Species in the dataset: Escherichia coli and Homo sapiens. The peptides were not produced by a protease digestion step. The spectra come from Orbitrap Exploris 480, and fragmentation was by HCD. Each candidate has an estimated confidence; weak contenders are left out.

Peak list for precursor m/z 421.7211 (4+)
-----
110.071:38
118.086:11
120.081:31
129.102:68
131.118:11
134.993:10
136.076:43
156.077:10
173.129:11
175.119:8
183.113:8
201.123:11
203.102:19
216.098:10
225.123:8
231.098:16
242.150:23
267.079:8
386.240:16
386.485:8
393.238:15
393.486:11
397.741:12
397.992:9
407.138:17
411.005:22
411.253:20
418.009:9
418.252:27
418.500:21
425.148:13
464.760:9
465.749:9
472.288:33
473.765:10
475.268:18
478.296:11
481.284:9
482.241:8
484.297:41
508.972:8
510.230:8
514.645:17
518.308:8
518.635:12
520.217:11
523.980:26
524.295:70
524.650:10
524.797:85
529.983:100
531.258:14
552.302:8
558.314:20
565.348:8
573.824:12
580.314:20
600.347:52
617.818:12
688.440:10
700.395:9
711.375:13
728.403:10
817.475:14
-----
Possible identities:
- YCGTIVTEEGKEKKV: very strong
Molecular formula: C73H122N18O25S; Monoisotopic mass: 1682.8549 Da; Error: +0.2 ppm; Intensity explained: 26%; Bond coverage: 8 of 14; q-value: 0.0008; Species: Homo sapiens; Residues the ladder does not order: Y1-C2, G3-T4, G10-K14
Fragment annotation: {"y1+": 118.086, "immonium Y": 136.076, "b2+": 267.079, "b4-H2O+": 407.138, "b4+": 425.148, "y8-H2O++": 464.760, "y8++": 473.765, "b5-H2O+": 520.217, "y9++": 524.295, "y9++ iso1": 524.797, "y10++": 573.824, "y6+": 688.440, "y13-H2O++": 700.395, "y7+": 817.475}